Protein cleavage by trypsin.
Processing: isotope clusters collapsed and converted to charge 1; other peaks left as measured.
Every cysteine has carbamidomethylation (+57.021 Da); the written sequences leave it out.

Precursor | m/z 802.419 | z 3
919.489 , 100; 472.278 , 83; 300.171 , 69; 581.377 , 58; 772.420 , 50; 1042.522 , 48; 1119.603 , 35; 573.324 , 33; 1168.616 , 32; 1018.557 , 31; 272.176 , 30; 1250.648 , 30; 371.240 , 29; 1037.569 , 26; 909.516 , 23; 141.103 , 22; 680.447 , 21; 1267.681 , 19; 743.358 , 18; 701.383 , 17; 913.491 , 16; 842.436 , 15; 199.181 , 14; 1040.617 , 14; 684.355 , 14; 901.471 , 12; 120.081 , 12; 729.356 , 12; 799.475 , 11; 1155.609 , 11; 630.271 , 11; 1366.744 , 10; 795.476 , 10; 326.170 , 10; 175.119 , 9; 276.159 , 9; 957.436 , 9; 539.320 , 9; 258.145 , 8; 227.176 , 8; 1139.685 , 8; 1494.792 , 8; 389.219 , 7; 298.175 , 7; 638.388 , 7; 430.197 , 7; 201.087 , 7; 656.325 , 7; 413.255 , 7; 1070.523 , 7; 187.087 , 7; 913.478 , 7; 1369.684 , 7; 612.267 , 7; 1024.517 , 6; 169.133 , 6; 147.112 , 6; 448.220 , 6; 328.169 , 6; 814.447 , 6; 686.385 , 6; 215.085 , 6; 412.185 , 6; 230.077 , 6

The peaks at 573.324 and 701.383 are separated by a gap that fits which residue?
A difference of 128.059 is observed; it matches glutamine (Q), residue mass 128.059.

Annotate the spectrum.
y8 919.489; y4 472.278; b2 300.171; y7 772.420; b10 1042.522; y10 1119.603; y5 573.324; y9 1018.557; a2 272.176; y11 1250.648; y6 701.383; b8 842.436; y6-17 684.355; y8-18 901.471; imm(F) 120.081; b7 729.356; b11 1155.609; internal-PVE 326.170; y2-18 258.145; internal-TPV 298.175; internal-AE 201.087; b3 413.255; b9 913.478; b13-18 1369.684; b10-18 1024.517; y1 147.112; internal-FAQT 448.220; a8 814.447; internal-N(+0.98)GG 230.077

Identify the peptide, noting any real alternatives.
IWISN(+0.98)GGIAEIMTVFAQTPVEK (probable)

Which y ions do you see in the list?
y1, y4, y5, y6, y7, y8, y9, y10 and y11.

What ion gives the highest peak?
It is y8 at m/z 919.489: the last 8 residues (FAQTPVEK), charge 1+.